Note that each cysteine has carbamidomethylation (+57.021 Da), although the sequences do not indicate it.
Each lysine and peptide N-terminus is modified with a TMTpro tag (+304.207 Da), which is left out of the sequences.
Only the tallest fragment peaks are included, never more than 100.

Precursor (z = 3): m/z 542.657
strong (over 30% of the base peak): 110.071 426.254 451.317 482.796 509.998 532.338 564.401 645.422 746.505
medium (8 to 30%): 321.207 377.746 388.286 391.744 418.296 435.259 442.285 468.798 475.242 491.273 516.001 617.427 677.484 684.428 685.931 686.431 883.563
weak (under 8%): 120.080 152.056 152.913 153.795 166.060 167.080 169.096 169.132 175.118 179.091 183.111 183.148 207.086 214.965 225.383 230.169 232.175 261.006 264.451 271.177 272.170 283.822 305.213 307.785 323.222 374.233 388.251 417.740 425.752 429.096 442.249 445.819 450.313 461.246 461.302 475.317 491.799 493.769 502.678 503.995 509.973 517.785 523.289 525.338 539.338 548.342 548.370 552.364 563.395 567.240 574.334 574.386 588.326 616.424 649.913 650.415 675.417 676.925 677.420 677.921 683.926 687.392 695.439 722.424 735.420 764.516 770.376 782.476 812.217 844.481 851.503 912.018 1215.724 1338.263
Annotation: Imm-H (110.07) | tag ion (305.21) | b4++ (391.74) | b1+ (418.30) | b5-H3PO4++ (426.25) | y5-H3PO4++ (442.29) | y1+ (451.32) | b5++ (475.24) | b6-H3PO4++ (482.80) | y5++ (491.27) | p-H3PO4+++ (510.00) | b2+ (532.34) | b7-H3PO4++ (539.34) | y2+ (564.40) | b7++ (588.33) | a3+ (617.43) | b3+ (645.42) | y3+ (677.48) | y4-H3PO4+ (746.51) | b4+ (782.48) | y4+ (844.48) | b5-H3PO4+ (851.50) | y5-H3PO4+ (883.56)
Suggested sequence: LNIHS(+79.97)IIK, high
Formula: C59[13C]14H127N14[15N]4O20P | Monoisotopic mass: 1624.9563 Da | Matched intensity: 69% | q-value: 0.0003 | Measured neutral mass: 1624.949 Da | Residues whose order the peaks leave open: none

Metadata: Conditions of this sample: fraction: 1. Proteins were digested with trypsin. Precursor fragmentation: HCD.